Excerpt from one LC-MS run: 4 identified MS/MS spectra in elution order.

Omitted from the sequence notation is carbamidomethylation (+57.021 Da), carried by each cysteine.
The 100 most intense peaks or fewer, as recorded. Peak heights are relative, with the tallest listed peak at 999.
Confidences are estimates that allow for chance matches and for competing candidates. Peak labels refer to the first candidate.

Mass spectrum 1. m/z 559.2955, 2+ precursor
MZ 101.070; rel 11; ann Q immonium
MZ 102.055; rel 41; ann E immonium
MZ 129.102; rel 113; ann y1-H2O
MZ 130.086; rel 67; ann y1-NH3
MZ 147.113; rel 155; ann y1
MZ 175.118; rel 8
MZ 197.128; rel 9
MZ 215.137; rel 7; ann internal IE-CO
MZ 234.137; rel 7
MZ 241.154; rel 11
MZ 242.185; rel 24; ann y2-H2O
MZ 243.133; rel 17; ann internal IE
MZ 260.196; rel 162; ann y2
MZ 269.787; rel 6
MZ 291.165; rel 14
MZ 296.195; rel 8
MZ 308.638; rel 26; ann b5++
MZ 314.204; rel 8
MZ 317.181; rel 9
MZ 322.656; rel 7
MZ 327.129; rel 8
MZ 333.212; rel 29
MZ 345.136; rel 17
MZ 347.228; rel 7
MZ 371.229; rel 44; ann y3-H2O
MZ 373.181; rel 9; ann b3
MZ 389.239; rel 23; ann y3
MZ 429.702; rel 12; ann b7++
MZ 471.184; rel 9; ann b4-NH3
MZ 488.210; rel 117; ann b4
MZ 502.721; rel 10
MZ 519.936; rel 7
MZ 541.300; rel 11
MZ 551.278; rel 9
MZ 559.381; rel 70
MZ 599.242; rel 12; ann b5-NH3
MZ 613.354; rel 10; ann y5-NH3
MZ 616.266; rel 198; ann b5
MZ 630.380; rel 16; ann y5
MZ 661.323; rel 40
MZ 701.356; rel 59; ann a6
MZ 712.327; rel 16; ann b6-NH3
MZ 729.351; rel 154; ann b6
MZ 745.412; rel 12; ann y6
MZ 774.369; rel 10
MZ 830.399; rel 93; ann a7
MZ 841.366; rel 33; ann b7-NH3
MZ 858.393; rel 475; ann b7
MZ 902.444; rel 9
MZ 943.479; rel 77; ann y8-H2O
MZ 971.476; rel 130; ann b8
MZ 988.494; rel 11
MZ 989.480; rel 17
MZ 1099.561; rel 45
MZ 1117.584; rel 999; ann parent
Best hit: RSEDQIELK - 99%
PTMs: none; Calculated monoisotopic mass: 1116.5775 Da; Measured neutral mass: 1116.576 Da; Order taken from the database: R1-E3

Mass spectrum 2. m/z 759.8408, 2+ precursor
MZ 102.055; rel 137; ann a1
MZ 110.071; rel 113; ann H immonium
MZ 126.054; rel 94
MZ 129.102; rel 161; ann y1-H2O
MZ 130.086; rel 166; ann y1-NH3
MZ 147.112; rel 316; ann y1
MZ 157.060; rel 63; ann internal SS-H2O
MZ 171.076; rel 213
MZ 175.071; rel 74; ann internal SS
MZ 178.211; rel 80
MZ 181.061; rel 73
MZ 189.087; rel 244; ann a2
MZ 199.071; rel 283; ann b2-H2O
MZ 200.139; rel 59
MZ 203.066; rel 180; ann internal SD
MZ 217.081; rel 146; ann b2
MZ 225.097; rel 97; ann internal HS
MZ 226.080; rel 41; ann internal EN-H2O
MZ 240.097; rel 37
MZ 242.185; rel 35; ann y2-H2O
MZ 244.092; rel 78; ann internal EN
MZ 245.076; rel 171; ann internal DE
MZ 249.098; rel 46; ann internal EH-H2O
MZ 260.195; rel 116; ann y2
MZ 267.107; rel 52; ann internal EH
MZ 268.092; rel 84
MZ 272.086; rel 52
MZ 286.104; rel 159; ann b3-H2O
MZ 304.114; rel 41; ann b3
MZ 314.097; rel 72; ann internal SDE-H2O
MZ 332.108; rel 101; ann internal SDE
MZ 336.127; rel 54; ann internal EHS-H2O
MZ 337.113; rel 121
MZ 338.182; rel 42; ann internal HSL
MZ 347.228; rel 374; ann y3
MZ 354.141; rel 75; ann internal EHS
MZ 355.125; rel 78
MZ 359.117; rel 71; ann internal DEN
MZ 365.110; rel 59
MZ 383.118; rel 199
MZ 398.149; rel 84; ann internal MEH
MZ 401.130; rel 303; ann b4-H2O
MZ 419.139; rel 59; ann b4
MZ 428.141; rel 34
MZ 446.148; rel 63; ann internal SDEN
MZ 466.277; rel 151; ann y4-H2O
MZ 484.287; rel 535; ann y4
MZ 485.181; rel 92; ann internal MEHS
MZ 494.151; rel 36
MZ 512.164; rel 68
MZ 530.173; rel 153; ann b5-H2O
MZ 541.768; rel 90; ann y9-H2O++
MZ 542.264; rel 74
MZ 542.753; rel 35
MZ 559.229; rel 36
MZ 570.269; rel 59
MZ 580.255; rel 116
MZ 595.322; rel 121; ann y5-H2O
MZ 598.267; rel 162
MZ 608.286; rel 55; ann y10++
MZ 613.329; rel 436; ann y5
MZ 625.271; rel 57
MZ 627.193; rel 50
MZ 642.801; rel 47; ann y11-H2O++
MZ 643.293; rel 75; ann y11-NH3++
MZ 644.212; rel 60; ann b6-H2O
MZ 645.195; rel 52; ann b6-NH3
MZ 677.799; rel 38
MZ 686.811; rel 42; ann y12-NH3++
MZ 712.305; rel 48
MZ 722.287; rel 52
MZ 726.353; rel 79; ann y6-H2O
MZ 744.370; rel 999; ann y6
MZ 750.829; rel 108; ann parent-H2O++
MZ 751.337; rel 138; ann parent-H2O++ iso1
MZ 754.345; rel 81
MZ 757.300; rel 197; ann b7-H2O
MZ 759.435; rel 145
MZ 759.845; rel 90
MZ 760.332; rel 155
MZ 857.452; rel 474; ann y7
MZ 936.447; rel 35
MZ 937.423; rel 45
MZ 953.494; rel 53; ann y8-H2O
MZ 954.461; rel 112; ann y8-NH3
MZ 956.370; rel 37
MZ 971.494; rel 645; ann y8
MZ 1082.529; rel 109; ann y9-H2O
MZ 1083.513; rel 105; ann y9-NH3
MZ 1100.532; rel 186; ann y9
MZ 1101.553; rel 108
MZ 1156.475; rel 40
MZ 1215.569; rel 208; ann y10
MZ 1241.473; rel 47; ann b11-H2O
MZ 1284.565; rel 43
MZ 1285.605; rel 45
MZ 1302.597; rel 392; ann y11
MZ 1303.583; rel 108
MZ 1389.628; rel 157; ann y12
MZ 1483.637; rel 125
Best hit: ESSDENLMEHSLK - 99%
PTMs: none; Calculated monoisotopic mass: 1517.6668 Da; Measured neutral mass: 1517.667 Da; Order taken from the database: none

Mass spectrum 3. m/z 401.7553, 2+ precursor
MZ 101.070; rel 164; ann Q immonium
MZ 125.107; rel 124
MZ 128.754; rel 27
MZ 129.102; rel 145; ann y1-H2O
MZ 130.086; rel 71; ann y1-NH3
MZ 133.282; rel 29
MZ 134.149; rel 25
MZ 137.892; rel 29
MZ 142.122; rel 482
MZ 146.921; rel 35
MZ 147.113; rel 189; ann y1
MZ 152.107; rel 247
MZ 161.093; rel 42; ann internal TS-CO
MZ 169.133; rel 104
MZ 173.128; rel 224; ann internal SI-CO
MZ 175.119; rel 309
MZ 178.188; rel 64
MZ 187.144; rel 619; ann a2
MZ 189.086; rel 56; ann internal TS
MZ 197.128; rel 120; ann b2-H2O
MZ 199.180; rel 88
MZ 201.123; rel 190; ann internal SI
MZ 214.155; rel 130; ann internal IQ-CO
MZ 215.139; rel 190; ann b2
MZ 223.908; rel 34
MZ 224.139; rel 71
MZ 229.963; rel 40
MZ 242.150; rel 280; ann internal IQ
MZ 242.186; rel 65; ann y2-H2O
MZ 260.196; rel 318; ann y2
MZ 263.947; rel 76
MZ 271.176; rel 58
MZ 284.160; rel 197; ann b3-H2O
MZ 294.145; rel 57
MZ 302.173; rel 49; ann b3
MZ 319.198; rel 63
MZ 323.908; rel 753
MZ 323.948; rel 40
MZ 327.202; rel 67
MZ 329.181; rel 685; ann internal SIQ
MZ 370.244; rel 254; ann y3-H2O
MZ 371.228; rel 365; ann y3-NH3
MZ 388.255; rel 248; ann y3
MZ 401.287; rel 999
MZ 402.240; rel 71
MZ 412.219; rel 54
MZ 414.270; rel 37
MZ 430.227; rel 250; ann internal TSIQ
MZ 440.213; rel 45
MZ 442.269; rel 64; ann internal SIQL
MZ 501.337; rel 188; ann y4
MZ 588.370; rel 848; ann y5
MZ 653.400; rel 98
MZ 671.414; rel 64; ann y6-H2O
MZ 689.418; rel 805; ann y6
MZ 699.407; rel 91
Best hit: LTSIQLK - 99%
PTMs: none; Calculated monoisotopic mass: 801.4960 Da; Measured neutral mass: 801.496 Da; Order taken from the database: none

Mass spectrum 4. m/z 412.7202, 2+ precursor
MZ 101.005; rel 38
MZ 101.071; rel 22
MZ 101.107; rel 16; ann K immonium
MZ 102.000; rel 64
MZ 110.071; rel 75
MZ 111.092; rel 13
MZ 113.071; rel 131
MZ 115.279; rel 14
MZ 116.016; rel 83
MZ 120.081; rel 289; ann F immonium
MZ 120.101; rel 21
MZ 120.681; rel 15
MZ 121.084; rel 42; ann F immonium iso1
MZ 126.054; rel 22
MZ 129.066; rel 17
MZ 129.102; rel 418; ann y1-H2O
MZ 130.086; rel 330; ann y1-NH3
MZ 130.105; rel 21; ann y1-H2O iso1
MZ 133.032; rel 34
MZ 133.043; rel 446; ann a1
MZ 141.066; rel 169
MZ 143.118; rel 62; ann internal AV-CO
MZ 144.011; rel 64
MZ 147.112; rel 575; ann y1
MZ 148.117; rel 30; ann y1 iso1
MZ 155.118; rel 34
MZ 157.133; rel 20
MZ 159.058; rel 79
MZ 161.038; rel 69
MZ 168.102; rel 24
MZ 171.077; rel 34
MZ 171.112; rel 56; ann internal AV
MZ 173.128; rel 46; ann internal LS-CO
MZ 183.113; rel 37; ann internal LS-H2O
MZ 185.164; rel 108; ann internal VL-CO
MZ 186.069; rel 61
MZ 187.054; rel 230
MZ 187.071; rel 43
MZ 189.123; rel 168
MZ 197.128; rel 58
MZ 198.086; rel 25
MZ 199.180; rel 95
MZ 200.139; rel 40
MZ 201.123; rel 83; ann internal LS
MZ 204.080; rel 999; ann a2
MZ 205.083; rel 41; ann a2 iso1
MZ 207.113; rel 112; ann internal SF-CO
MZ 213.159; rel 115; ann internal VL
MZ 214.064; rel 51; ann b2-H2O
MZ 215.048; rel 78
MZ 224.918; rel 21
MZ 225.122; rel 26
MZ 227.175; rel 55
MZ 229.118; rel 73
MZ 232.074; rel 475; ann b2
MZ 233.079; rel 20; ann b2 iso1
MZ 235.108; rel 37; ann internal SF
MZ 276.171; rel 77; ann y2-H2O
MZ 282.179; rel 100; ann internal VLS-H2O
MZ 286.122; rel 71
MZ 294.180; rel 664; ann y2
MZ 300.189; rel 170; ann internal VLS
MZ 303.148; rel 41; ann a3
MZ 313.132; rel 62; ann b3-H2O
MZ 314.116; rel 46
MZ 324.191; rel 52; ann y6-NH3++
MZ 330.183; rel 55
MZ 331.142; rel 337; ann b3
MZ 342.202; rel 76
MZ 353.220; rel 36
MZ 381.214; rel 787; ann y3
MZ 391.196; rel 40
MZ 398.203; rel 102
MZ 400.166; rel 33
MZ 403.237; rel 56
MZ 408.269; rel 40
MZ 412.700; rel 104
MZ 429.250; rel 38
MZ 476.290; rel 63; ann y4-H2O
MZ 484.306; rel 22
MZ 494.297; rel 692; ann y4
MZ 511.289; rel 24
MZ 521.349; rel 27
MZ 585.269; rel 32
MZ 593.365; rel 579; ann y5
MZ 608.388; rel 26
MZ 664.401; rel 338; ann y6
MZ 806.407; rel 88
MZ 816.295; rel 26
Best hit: CAVLSFK - 99%
PTMs: only the fixed ones; Calculated monoisotopic mass: 823.4262 Da; Measured neutral mass: 823.426 Da; Order taken from the database: none

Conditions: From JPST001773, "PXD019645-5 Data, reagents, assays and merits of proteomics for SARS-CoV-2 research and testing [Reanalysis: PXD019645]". Cell lysate digested and fractionated offline (about 48 fractions); fractions analysed by LC-MS/MS on an Orbitrap Fusion Lumos, processed with MaxQuant. Digestion was done with trypsin. Mass spectrometer used: Orbitrap Fusion Lumos.